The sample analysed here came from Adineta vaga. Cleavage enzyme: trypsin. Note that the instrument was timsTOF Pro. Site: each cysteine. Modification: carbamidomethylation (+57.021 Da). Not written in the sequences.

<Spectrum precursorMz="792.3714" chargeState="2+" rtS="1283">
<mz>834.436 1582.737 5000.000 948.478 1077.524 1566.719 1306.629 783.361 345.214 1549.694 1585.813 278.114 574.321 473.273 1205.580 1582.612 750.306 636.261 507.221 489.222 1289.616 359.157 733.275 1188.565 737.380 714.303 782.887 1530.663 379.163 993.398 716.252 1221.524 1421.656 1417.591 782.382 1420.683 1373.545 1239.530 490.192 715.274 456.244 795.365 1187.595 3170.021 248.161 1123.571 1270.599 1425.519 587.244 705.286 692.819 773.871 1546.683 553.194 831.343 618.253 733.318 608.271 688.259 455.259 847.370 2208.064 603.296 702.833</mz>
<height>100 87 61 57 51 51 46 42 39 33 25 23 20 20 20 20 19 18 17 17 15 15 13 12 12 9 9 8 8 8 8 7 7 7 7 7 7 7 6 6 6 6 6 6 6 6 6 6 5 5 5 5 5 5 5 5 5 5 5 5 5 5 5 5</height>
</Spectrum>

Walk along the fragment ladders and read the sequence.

For precursor m/z 792.3714 and charge 2+: neutral mass 1582.728 Da.

y series, C-terminal residue first, counted from water plus a proton (19.018):
y2 248.161: +229.143 = a gap (could be K + T, in either order)
y3 345.214: +97.053 = P
y4 473.273: +128.059 = Q
y5 574.321: +101.048 = T
y6 737.380: +163.059 = Y
y7 834.436: +97.056 = P
y8 948.478: +114.042 = N
y9 1077.524: +129.046 = E
y10 1205.580: +128.056 = Q
y11 1306.629: +101.049 = T
y12 1420.683: +114.054 = N
Spacing between the final y ion and MH+: 163.05 = Y

Reading from the N-terminal end, the b series starts at a proton (1.007):
b2 278.114: +277.107 = a gap (could be N + Y, in either order)
b3 379.163: +101.049 = T
b4 507.221: +128.058 = Q
b5 636.261: +129.040 = E
b6 750.306: +114.045 = N
b7 847.370: +97.064 = P
b? 1239.530: +392.160 = an unassigned stretch
Remainder from the last b ion to MH+ minus water: 326.19 = an unassigned stretch

The steps fix YNTQENPYTQP(229.143 Da), where a mass stands for residues that they leave open.

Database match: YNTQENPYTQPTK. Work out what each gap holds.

229.143 = TK (calculated 229.143)
Whole peptide: calculated 1582.726 Da, measured 1582.728.

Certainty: secure
What each peak is:
- 248.161: y2
- 278.114: b2
- 345.214: y3
- 359.157: int TQE
- 379.163: b3
- 455.259: y4-H2O
- 456.244: y4-NH3
- 473.273: y4
- 490.192: b4-NH3
- 507.221: b4
- 574.321: y5
- 603.296: y10++
- 608.271: a5
- 618.253: b5-H2O
- 636.261: b5
- 733.275: b6-NH3
- 737.380: y6
- 750.306: b6
- 783.361: precursor-H2O++
- 834.436: y7
- 847.370: b7
- 948.478: y8
- 993.398: b8-NH3
- 1077.524: y9
- 1188.565: y10-NH3
- 1205.580: y10
- 1221.524: b10-H2O
- 1239.530: b10
- 1289.616: y11-NH3
- 1306.629: y11
- 1420.683: y12